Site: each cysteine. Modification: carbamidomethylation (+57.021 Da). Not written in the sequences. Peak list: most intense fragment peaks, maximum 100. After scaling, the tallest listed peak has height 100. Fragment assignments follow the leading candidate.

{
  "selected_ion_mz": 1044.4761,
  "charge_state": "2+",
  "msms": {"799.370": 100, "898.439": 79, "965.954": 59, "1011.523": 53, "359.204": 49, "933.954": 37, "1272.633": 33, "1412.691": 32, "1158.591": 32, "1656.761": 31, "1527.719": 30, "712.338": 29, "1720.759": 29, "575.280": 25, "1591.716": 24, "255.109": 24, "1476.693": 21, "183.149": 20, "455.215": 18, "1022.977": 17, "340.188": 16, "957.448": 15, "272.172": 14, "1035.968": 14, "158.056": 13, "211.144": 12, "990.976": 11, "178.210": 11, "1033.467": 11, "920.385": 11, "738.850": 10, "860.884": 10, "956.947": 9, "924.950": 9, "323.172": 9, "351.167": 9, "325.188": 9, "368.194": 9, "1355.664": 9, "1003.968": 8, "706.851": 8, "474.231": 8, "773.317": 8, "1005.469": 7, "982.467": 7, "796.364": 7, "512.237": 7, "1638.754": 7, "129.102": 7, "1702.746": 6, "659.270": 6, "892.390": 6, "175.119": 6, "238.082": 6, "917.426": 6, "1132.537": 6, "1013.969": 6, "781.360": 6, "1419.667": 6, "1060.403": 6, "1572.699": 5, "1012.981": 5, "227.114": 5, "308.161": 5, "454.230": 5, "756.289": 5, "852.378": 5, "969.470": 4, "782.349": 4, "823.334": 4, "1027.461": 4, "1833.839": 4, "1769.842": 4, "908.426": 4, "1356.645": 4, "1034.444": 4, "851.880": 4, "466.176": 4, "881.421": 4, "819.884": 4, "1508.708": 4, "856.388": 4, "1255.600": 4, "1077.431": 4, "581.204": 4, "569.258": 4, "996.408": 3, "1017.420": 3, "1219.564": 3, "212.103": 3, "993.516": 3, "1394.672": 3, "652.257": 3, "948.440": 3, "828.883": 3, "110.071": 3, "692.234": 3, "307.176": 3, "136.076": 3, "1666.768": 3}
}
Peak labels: 175.12 -> y1, 272.17 -> y2, 359.20 -> y3, 474.23 -> y4, 575.28 -> y5, 712.34 -> y6, 799.37 -> y7, 898.44 -> y8, 1011.52 -> y9, 1158.59 -> y10, 1272.63 -> y11, 1419.67 -> y12, 1476.69 -> y13, 738.85 -> y13++, 1591.72 -> y14, 796.36 -> y14++, 1720.76 -> y15, 860.88 -> y15++, 1833.84 -> y16, 917.43 -> y16++, 965.95 -> y17++, 781.36 -> y7-H2O, 782.35 -> y7-NH3, 993.52 -> y9-H2O, 1255.60 -> y11-NH3, 1355.66 -> y12-CH4SO, 1412.69 -> y13-CH4SO, 706.85 -> y13-CH4SO++, 1527.72 -> y14-CH4SO, 1656.76 -> y15-CH4SO, 1702.75 -> y15-H2O, 828.88 -> y15-CH4SO++, 851.88 -> y15-H2O++, 852.38 -> y15-NH3++, 1769.84 -> y16-CH4SO, 908.43 -> y16-H2O++, 933.95 -> y17-CH4SO++, 956.95 -> y17-H2O++, 1060.40 -> b9-NH3, 340.19 -> a3, 183.15 -> internal PI-CO, 211.14 -> internal PI, 455.22 -> internal PIED, 466.18 -> internal GM[+15.9949]NF, 512.24 -> internal PIEDG, 659.27 -> internal PIEDGM[+15.9949], 110.07 -> immonium H, 957.45 -> y17-H2O++ 13C, 1356.65 -> y12-CH4SO 13C
ID: [+42.0106]-N[+0.9840]PIEDGM[+15.9949]NFIVSHTDSPR
Posterior probability: 95%
Formula: C88H134N24O33S; Mass error: +5.3 ppm; Share of listed intensity explained: 73%; Order not fixed by the main ion series: none

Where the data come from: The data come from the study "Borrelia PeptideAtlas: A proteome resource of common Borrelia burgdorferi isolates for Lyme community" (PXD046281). The origin of the sample is Borreliella burgdorferi. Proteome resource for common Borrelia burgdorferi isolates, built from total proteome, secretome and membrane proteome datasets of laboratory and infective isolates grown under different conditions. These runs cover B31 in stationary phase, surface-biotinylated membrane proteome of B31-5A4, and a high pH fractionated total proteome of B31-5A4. Cultured spirochetes; membrane proteins enriched by surface biotinylation, total proteome fractionated by high pH reversed-phase chromatography; tryptic digests analysed by LC-MS/MS (Q Exactive and other instruments). Sample conditions: run type: fraction series; strain: B31-5A4; extract: total proteome, high pH reversed-phase fractionation; fraction: fraction 4.